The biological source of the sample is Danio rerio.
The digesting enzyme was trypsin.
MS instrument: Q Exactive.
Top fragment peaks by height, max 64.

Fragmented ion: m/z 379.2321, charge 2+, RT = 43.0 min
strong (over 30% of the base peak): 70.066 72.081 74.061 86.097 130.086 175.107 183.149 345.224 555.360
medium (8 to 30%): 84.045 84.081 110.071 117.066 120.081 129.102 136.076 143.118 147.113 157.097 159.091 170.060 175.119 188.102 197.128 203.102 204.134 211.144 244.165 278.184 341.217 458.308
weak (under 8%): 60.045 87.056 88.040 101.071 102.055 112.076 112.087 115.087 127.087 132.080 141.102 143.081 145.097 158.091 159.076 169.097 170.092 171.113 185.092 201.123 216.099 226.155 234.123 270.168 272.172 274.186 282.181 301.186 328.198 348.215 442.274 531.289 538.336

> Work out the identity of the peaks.
175.119 is y1 +R, 274.186 is y2 +V, 345.224 is y3 +A, 458.308 is y4 +I, 555.360 is y5 +P, 278.184 is y5(2+), 203.102 is b2 +TT, 158.091 is y1-17, 328.198 is y3-17, 538.336 is y5-17, 185.092 is b2-18, 74.061 is a1, 175.107 is a2, 143.118 is AV-28 internal, 171.113 is AV internal, 183.149 is PI-28 internal, 211.144 is PI internal, 282.181 is PIA internal, 70.066 is immonium P, 72.081 is immonium V, 86.097 is immonium L/I, 112.087 is immonium R-17

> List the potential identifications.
{"TTPIAVR": "95%"}

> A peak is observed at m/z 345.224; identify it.
What appears at m/z 345.224 is y3, namely the last 3 residues (AVR), charge 1+.

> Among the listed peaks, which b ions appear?
b2.

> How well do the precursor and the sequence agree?
The deviation from the calculated m/z of 379.2320 is +0.3 ppm.